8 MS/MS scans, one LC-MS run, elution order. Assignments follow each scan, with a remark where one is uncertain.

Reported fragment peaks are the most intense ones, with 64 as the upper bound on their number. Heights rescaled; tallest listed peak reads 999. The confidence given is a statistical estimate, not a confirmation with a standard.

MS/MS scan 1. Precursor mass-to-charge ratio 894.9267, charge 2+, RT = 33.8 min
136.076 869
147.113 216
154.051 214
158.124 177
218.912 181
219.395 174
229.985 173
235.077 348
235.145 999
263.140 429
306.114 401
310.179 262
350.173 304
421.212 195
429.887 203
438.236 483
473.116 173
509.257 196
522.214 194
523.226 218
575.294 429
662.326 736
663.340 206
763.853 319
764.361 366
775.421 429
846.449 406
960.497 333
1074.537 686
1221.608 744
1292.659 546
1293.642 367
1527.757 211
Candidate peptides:
1. VYSM[Oxidation]AFNNALSHQYK 99%
Calculated mass: 1787.8301 Da
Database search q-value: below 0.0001
Protein's organism: Saccharomyces cerevisiae
Observed mass: 1787.839 Da
Stretches of unproven order: V1-Y2
Marked peaks:
136.076 869 immonium Y
147.113 216 y(1)
154.051 214 unknown
158.124 177 unknown
218.912 181 unknown
219.395 174 unknown
229.985 173 unknown
235.077 348 SM[Oxidation] internal
235.145 999 a(2)
263.140 429 b(2)
306.114 401 SM[Oxidation]A internal
310.179 262 y(2)
350.173 304 b(3)
421.212 195 y(3)-NH3
429.887 203 unknown
438.236 483 y(3)
473.116 173 unknown
509.257 196 unknown
522.214 194 unknown
523.226 218 unknown
575.294 429 y(4)
662.326 736 y(5)
663.340 206 unknown
763.853 319 y(13)²⁺
764.361 366 y(13)²⁺ iso1
775.421 429 y(6)
846.449 406 y(7)
960.497 333 y(8)
1074.537 686 y(9)
1221.608 744 y(10)
1292.659 546 y(11)
1293.642 367 unknown
1527.757 211 unknown

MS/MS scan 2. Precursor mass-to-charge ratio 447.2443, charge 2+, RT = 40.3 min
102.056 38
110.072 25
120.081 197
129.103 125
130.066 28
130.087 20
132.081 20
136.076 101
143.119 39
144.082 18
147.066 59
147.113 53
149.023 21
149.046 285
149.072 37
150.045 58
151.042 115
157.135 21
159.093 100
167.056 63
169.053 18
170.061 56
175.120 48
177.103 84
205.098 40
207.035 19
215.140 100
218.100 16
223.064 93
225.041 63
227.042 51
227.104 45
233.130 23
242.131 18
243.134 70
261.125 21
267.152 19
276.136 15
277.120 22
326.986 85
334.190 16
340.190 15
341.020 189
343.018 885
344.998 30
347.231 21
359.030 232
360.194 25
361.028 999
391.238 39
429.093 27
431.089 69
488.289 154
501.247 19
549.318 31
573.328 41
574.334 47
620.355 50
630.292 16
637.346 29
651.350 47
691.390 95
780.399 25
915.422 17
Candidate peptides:
1. LEYPPFK 90%
Calculated mass: 892.4695 Da
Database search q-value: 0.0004
Protein's organism: Saccharomyces cerevisiae
Observed mass: 892.474 Da
Stretches of unproven order: P5-F6
Marked peaks:
102.056 38 immonium E
110.072 25 unknown
120.081 197 immonium F
129.103 125 y(1)-H2O
130.066 28 unknown
130.087 20 y(1)-NH3
132.081 20 unknown
136.076 101 immonium Y
143.119 39 unknown
144.082 18 unknown
147.066 59 unknown
147.113 53 y(1)
149.023 21 unknown
149.046 285 unknown
149.072 37 unknown
150.045 58 unknown
151.042 115 unknown
157.135 21 unknown
159.093 100 unknown
167.056 63 unknown
169.053 18 unknown
170.061 56 unknown
175.120 48 unknown
177.103 84 unknown
205.098 40 unknown
207.035 19 unknown
215.140 100 a(2)
218.100 16 unknown
223.064 93 unknown
225.041 63 unknown
227.042 51 unknown
227.104 45 unknown
233.130 23 unknown
242.131 18 unknown
243.134 70 b(2)
261.125 21 unknown
267.152 19 unknown
276.136 15 unknown
277.120 22 unknown
326.986 85 unknown
334.190 16 unknown
340.190 15 unknown
341.020 189 unknown
343.018 885 unknown
344.998 30 unknown
347.231 21 unknown
359.030 232 unknown
360.194 25 unknown
361.028 999 unknown
391.238 39 y(3)
429.093 27 unknown
431.089 69 unknown
488.289 154 y(4)
501.247 19 unknown
549.318 31 unknown
573.328 41 unknown
574.334 47 unknown
620.355 50 unknown
630.292 16 unknown
637.346 29 unknown
651.350 47 y(5)
691.390 95 unknown
780.399 25 y(6)
915.422 17 unknown

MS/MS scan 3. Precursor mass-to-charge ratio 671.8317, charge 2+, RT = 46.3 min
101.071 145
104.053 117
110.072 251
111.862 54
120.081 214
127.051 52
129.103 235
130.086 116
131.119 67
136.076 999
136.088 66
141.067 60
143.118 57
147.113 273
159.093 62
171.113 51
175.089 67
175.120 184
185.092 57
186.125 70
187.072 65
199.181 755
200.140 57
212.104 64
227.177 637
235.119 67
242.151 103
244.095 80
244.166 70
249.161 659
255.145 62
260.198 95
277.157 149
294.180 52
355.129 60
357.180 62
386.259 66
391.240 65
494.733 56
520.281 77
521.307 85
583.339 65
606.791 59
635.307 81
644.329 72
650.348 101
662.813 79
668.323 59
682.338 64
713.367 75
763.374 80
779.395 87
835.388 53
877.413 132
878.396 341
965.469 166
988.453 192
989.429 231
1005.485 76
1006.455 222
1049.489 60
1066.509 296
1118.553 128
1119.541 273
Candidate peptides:
1. LYTGEEENLFK 99%
Calculated mass: 1341.6452 Da
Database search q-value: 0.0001
Protein's organism: Saccharomyces cerevisiae
Observed mass: 1341.649 Da
Stretches of unproven order: L1-Y2, G4-E5, N8-L9
Marked peaks:
101.071 145 unknown
104.053 117 unknown
110.072 251 unknown
111.862 54 unknown
120.081 214 immonium F
127.051 52 unknown
129.103 235 y(1)-H2O
130.086 116 y(1)-NH3
131.119 67 unknown
136.076 999 immonium Y
136.088 66 unknown
141.067 60 unknown
143.118 57 unknown
147.113 273 y(1)
159.093 62 unknown
171.113 51 unknown
175.089 67 unknown
175.120 184 unknown
185.092 57 unknown
186.125 70 unknown
187.072 65 unknown
199.181 755 unknown
200.140 57 unknown
212.104 64 unknown
227.177 637 unknown
235.119 67 unknown
242.151 103 unknown
244.095 80 unknown
244.166 70 unknown
249.161 659 a(2)
255.145 62 unknown
260.198 95 unknown
277.157 149 b(2)
294.180 52 y(2)
355.129 60 unknown
357.180 62 ENL internal
386.259 66 unknown
391.240 65 unknown
494.733 56 unknown
520.281 77 unknown
521.307 85 y(4)
583.339 65 unknown
606.791 59 unknown
635.307 81 unknown
644.329 72 unknown
650.348 101 y(5)
662.813 79 precursor-H2O²⁺
668.323 59 unknown
682.338 64 unknown
713.367 75 unknown
763.374 80 unknown
779.395 87 y(6)
835.388 53 unknown
877.413 132 unknown
878.396 341 unknown
965.469 166 y(8)
988.453 192 unknown
989.429 231 unknown
1005.485 76 unknown
1006.455 222 unknown
1049.489 60 b(9)
1066.509 296 y(9)
1118.553 128 unknown
1119.541 273 unknown

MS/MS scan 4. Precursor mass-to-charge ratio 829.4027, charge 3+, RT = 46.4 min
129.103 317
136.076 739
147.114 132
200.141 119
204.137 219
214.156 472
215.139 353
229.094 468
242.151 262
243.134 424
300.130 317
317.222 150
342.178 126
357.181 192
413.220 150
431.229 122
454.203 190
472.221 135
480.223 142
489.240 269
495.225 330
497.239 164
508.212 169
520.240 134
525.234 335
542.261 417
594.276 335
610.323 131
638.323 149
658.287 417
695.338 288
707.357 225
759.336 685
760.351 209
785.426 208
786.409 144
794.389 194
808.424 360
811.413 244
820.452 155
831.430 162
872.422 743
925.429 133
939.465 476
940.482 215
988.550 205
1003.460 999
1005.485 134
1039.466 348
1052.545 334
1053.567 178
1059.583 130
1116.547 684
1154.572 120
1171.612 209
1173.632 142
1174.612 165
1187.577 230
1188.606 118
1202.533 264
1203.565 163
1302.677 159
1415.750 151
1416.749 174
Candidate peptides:
1. LNDHNISMNYINNINNINNNK 90%
Calculated mass: 2485.1768 Da
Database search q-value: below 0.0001
Protein's organism: Saccharomyces cerevisiae
Observed mass: 2485.186 Da
Stretches of unproven order: L1-H4, N12-I17
Marked peaks:
129.103 317 y(1)-H2O
136.076 739 immonium Y
147.114 132 y(1)
200.141 119 a(2)
204.137 219 unknown
214.156 472 unknown
215.139 353 unknown
229.094 468 unknown
242.151 262 unknown
243.134 424 unknown
300.130 317 unknown
317.222 150 unknown
342.178 126 unknown
357.181 192 unknown
413.220 150 unknown
431.229 122 unknown
454.203 190 b(8)-H2O²⁺
472.221 135 y(4)-NH3
480.223 142 b(4)
489.240 269 y(4)
495.225 330 unknown
497.239 164 unknown
508.212 169 unknown
520.240 134 b(9)²⁺
525.234 335 unknown
542.261 417 unknown
594.276 335 b(5)
610.323 131 unknown
638.323 149 unknown
658.287 417 unknown
695.338 288 unknown
707.357 225 b(6)
759.336 685 unknown
760.351 209 unknown
785.426 208 unknown
786.409 144 unknown
794.389 194 b(7)
808.424 360 unknown
811.413 244 unknown
820.452 155 unknown
831.430 162 unknown
872.422 743 unknown
925.429 133 b(8)
939.465 476 unknown
940.482 215 unknown
988.550 205 unknown
1003.460 999 unknown
1005.485 134 unknown
1039.466 348 b(9)
1052.545 334 unknown
1053.567 178 unknown
1059.583 130 unknown
1116.547 684 unknown
1154.572 120 y(10)-NH3
1171.612 209 y(10)
1173.632 142 unknown
1174.612 165 unknown
1187.577 230 unknown
1188.606 118 unknown
1202.533 264 b(10)
1203.565 163 unknown
1302.677 159 unknown
1415.750 151 unknown
1416.749 174 unknown
Likely also present: LENNALMLTYGGM[Oxidation]SK (2+), giving b(2) 243.13, b(3) 357.18, y(5) 495.23, b(5) 542.26, y(8) 872.42, y(10) 1116.55

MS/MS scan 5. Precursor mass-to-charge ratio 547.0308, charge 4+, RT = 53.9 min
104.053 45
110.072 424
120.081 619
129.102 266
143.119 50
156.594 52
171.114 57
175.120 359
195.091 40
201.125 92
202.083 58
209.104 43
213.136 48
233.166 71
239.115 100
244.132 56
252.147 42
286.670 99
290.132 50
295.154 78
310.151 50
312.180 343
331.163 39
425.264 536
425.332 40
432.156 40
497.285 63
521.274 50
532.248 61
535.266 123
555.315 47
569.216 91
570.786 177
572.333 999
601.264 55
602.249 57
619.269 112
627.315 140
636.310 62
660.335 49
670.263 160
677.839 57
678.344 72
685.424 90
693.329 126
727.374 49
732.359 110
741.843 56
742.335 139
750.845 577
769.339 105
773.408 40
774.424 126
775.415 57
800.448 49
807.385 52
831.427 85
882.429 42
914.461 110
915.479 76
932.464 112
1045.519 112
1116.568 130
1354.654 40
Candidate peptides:
1. KDSNSSIVTHAMNDIFLHR 99%
Calculated mass: 2184.0746 Da
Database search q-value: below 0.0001
Protein's organism: Saccharomyces cerevisiae
Observed mass: 2184.094 Da
Stretches of unproven order: K1-D2, N4-S6
Marked peaks:
104.053 45 immonium M
110.072 424 immonium H
120.081 619 immonium F
129.102 266 unknown
143.119 50 unknown
156.594 52 y(2)²⁺
171.114 57 unknown
175.120 359 y(1)
195.091 40 unknown
201.125 92 SI internal
202.083 58 SN internal
209.104 43 HA internal
213.136 48 y(3)²⁺
233.166 71 unknown
239.115 100 TH internal
244.132 56 b(2)
252.147 42 unknown
286.670 99 y(4)²⁺
290.132 50 unknown
295.154 78 y(2)-NH3
310.151 50 THA internal
312.180 343 y(2)
331.163 39 b(3)
425.264 536 y(3)
425.332 40 unknown
432.156 40 AMND internal
497.285 63 unknown
521.274 50 unknown
532.248 61 unknown
535.266 123 b(10)²⁺
555.315 47 unknown
569.216 91 unknown
570.786 177 b(11)²⁺
572.333 999 y(4)
601.264 55 b(6)-H2O
602.249 57 b(6)-NH3
619.269 112 b(6)
627.315 140 y(10)²⁺
636.310 62 b(12)²⁺
660.335 49 unknown
670.263 160 unknown
677.839 57 y(11)²⁺
678.344 72 y(11)²⁺ iso1
685.424 90 y(5)
693.329 126 b(13)²⁺
727.374 49 y(12)²⁺
732.359 110 b(7)
741.843 56 b(14)-H2O²⁺
742.335 139 b(14)-NH3²⁺
750.845 577 b(14)²⁺
769.339 105 unknown
773.408 40 unknown
774.424 126 unknown
775.415 57 y(13)-NH3²⁺
800.448 49 y(6)
807.385 52 b(15)²⁺
831.427 85 b(8)
882.429 42 unknown
914.461 110 b(9)-H2O
915.479 76 unknown
932.464 112 b(9)
1045.519 112 y(8)
1116.568 130 y(9)
1354.654 40 y(11)

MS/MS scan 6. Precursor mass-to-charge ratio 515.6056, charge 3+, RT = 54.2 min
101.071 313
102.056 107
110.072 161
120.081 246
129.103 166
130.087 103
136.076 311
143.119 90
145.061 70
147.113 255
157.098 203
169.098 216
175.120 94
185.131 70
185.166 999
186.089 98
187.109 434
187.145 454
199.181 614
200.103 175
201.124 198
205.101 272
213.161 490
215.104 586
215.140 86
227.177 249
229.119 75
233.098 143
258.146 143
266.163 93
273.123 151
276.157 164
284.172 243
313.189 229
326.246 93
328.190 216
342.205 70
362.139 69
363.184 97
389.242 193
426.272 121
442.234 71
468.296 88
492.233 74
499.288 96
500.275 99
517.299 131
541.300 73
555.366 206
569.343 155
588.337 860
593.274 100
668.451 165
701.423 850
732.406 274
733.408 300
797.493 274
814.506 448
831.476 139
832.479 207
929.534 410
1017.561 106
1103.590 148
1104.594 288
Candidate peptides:
1. TLSTTASAFLNYQK 60%
Observed mass: 1543.795 Da
Marked peaks:
101.071 313 immonium Q
102.056 107 unknown
110.072 161 unknown
120.081 246 immonium F
129.103 166 y(1)-H2O
130.087 103 y(1)-NH3
136.076 311 immonium Y
143.119 90 unknown
145.061 70 unknown
147.113 255 y(1)
157.098 203 unknown
169.098 216 unknown
175.120 94 unknown
185.131 70 unknown
185.166 999 unknown
186.089 98 unknown
187.109 434 unknown
187.145 454 a(2)
199.181 614 unknown
200.103 175 unknown
201.124 198 unknown
205.101 272 unknown
213.161 490 unknown
215.104 586 unknown
215.140 86 b(2)
227.177 249 unknown
229.119 75 unknown
233.098 143 unknown
258.146 143 y(2)-NH3
266.163 93 unknown
273.123 151 unknown
276.157 164 unknown
284.172 243 unknown
313.189 229 unknown
326.246 93 unknown
328.190 216 unknown
342.205 70 unknown
362.139 69 unknown
363.184 97 unknown
389.242 193 unknown
426.272 121 unknown
442.234 71 y(7)²⁺
468.296 88 unknown
492.233 74 unknown
499.288 96 unknown
500.275 99 unknown
517.299 131 unknown
541.300 73 unknown
555.366 206 unknown
569.343 155 unknown
588.337 860 unknown
593.274 100 unknown
668.451 165 unknown
701.423 850 unknown
732.406 274 unknown
733.408 300 unknown
797.493 274 unknown
814.506 448 unknown
831.476 139 unknown
832.479 207 unknown
929.534 410 unknown
1017.561 106 unknown
1103.590 148 unknown
1104.594 288 unknown
Likely also present: LVLLSGQVYTALHK (3+), giving b(2) 213.16, y(2) 284.17, b(3) 326.25, y(4) 468.30, y(5) 569.34, y(6) 732.41, y(7) 831.48, y(10) 1103.59

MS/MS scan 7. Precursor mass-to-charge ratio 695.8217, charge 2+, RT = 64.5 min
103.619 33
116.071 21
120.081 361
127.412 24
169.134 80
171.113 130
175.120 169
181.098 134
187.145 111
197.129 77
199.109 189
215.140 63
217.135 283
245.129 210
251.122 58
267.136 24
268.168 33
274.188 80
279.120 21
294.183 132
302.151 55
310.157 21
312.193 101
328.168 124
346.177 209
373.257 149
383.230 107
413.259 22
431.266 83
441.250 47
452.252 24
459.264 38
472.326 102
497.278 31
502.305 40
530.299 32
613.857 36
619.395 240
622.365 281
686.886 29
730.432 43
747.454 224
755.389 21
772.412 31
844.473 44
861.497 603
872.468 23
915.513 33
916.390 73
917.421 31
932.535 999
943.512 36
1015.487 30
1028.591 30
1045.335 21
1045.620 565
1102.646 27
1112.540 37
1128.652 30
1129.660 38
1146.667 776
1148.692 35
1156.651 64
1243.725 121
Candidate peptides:
1. MFPVFDSDASFK 90%
Calculated mass: 1389.6275 Da
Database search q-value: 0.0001
Protein's organism: Saccharomyces cerevisiae
Observed mass: 1389.629 Da
Stretches of unproven order: M1-F2, F5-D8, A9-S10, F11-K12
Marked peaks:
103.619 33 unknown
116.071 21 unknown
120.081 361 immonium F
127.412 24 unknown
169.134 80 unknown
171.113 130 unknown
175.120 169 unknown
181.098 134 unknown
187.145 111 unknown
197.129 77 unknown
199.109 189 unknown
215.140 63 unknown
217.135 283 unknown
245.129 210 unknown
251.122 58 a(2)
267.136 24 unknown
268.168 33 unknown
274.188 80 unknown
279.120 21 b(2)
294.183 132 y(2)
302.151 55 unknown
310.157 21 unknown
312.193 101 unknown
328.168 124 unknown
346.177 209 unknown
373.257 149 unknown
383.230 107 unknown
413.259 22 unknown
431.266 83 unknown
441.250 47 unknown
452.252 24 y(4)
459.264 38 unknown
472.326 102 unknown
497.278 31 unknown
502.305 40 unknown
530.299 32 unknown
613.857 36 unknown
619.395 240 unknown
622.365 281 unknown
686.886 29 unknown
730.432 43 unknown
747.454 224 unknown
755.389 21 unknown
772.412 31 unknown
844.473 44 unknown
861.497 603 unknown
872.468 23 unknown
915.513 33 unknown
916.390 73 y(8)
917.421 31 unknown
932.535 999 unknown
943.512 36 unknown
1015.487 30 y(9)
1028.591 30 unknown
1045.335 21 unknown
1045.620 565 unknown
1102.646 27 unknown
1112.540 37 y(10)
1128.652 30 unknown
1129.660 38 unknown
1146.667 776 unknown
1148.692 35 unknown
1156.651 64 unknown
1243.725 121 unknown

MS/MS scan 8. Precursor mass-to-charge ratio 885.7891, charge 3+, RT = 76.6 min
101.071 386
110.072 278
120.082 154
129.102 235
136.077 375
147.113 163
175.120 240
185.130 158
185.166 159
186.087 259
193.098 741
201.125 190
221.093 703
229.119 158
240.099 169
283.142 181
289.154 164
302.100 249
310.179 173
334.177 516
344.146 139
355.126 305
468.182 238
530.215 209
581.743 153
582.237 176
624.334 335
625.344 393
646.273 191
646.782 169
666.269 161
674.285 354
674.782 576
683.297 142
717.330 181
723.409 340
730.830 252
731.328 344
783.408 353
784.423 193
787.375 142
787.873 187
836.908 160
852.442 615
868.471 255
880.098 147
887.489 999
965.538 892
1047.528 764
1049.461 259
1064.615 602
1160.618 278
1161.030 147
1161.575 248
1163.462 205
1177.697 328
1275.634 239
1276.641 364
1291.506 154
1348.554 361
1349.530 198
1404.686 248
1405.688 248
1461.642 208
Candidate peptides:
1. QGADADEEHLNQGLLVIEVSNLYK 90%
Calculated mass: 2654.3188 Da
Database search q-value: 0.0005
Protein's organism: Saccharomyces cerevisiae
Observed mass: 2654.345 Da
Stretches of unproven order: Q1-G2, A3-G13, S20-L22
Marked peaks:
101.071 386 a(1)
110.072 278 immonium H
120.082 154 unknown
129.102 235 y(1)-H2O
136.077 375 immonium Y
147.113 163 y(1)
175.120 240 unknown
185.130 158 unknown
185.166 159 unknown
186.087 259 b(2)
193.098 741 unknown
201.125 190 EV-CO internal
221.093 703 unknown
229.119 158 EV internal
240.099 169 b(3)-NH3
283.142 181 unknown
289.154 164 unknown
302.100 249 DAD internal
310.179 173 y(2)
334.177 516 unknown
344.146 139 unknown
355.126 305 b(4)-NH3
468.182 238 b(9)-H2O²⁺
530.215 209 unknown
581.743 153 b(11)-H2O²⁺
582.237 176 b(11)-NH3²⁺
624.334 335 y(5)
625.344 393 unknown
646.273 191 b(12)-NH3²⁺
646.782 169 unknown
666.269 161 unknown
674.285 354 b(13)-H2O²⁺
674.782 576 b(13)-NH3²⁺
683.297 142 b(13)²⁺
717.330 181 unknown
723.409 340 y(6)
730.830 252 b(14)-H2O²⁺
731.328 344 b(14)-NH3²⁺
783.408 353 unknown
784.423 193 unknown
787.375 142 b(15)-H2O²⁺
787.873 187 b(15)-NH3²⁺
836.908 160 b(16)-H2O²⁺
852.442 615 y(7)
868.471 255 unknown
880.098 147 precursor-NH3³⁺
887.489 999 unknown
965.538 892 y(8)
1047.528 764 unknown
1049.461 259 unknown
1064.615 602 y(9)
1160.618 278 unknown
1161.030 147 unknown
1161.575 248 unknown
1163.462 205 b(11)-NH3
1177.697 328 y(10)
1275.634 239 unknown
1276.641 364 unknown
1291.506 154 b(12)-NH3
1348.554 361 b(13)-NH3
1349.530 198 unknown
1404.686 248 unknown
1405.688 248 unknown
1461.642 208 b(14)-NH3

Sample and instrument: The sample was taken from Saccharomyces cerevisiae. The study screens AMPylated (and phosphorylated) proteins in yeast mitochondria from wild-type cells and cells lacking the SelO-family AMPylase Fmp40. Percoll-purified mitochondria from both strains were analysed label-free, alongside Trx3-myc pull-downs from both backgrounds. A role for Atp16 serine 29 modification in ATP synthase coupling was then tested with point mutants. Conditions of this sample: material: mitochondria; genotype: wild type; method: Orbitrap Exploris 480, DDA positive mode. Cleaved with trypsin. The method of fragmentation was HCD.